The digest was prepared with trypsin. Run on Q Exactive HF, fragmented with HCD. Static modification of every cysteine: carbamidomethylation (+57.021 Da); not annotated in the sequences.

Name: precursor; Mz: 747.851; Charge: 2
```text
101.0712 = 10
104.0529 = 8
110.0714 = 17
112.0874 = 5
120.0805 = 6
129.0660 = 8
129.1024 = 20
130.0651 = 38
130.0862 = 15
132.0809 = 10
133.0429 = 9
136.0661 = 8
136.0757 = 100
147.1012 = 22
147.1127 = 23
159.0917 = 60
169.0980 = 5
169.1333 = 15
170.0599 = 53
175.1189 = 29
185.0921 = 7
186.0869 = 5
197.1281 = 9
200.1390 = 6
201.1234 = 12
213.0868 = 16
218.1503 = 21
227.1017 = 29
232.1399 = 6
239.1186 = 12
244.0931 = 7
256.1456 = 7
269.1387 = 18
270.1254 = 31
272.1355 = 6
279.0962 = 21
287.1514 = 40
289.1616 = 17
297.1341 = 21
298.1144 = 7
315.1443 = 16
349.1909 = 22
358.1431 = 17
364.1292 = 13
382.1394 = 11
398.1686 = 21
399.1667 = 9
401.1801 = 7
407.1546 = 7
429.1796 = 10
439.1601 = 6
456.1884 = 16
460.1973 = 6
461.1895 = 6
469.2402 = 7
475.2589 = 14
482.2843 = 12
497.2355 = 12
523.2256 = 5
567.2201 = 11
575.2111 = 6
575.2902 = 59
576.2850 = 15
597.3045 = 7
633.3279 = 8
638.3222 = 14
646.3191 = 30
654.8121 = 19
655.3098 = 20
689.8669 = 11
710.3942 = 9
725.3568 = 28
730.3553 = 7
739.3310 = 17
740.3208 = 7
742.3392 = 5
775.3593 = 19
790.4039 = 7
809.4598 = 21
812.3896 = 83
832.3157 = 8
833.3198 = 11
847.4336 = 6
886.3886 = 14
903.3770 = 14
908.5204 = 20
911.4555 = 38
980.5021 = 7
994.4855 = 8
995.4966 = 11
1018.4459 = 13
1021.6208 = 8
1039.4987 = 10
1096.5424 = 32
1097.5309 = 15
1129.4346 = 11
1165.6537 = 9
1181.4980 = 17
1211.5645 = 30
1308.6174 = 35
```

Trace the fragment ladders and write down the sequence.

The neutral mass is 1493.687 Da for the 2+ precursor at m/z 747.851.

Reading the y ions from the C-terminus, with water plus a proton (19.018) as the start:
y1 175.1189: +156.1011 = R
y2 232.1399: +57.0210 = G
y3 289.1616: +57.0217 = G
y 475.2589: +186.0973 = maybe W, or S + V; order not shown
y 638.3222: +163.0633 = Y
y 725.3568: +87.0346 = S
y 812.3896: +87.0328 = S
y 911.4555: +99.0659 = V
y 1096.5424: +185.0869 = maybe A + N, or G + Q; order not shown
y 1211.5645: +115.0221 = D
y 1308.6174: +97.0529 = P
Step from the final y ion to the whole peptide (MH+): 186.08 = W

The b-ion series, read from the N-terminus, with a start of 1.007 (one proton):
b 399.1667: +398.1594 = a gap (residues unknown)
b 456.1884: +57.0217 = G

Given the precursor mass, the b ion at 456.1884 and the y ion at 911.4555 break bonds that are 128.06 apart: Q

What the steps support is WPDGQVSSY<186.0973>GGR; they leave the rest open.

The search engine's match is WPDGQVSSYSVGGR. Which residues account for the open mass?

- SV: calculated 186.100, observed 186.0973
Calculated mass 1493.690 Da; observed 1493.687 Da.

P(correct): 0.99
Peak identities: y1+ +R at 175.1189; y2+ +G at 232.1399; y3+ +G at 289.1616; y5+ +SV at 475.2589; y6+ +Y at 638.3222; y7+ +S at 725.3568; y8+ +S at 812.3896; y9+ +V at 911.4555; y11+ +GQ at 1096.5424; y12+ +D at 1211.5645; y13+ +P at 1308.6174; y13++ at 654.8121; b3+ +WPD at 399.1667; b4+ +G at 456.1884; y3-NH3+ at 272.1355; b5-NH3+ at 567.2201; a2+ at 256.1456; p-NH3++ at 739.3310; int. PDGQ at 398.1686; int. PDGQV at 497.2355; imm Q at 101.0712; imm R-NH3 at 112.0874; imm Y at 136.0757; imm W at 159.0917; y13++ 13C at 655.3098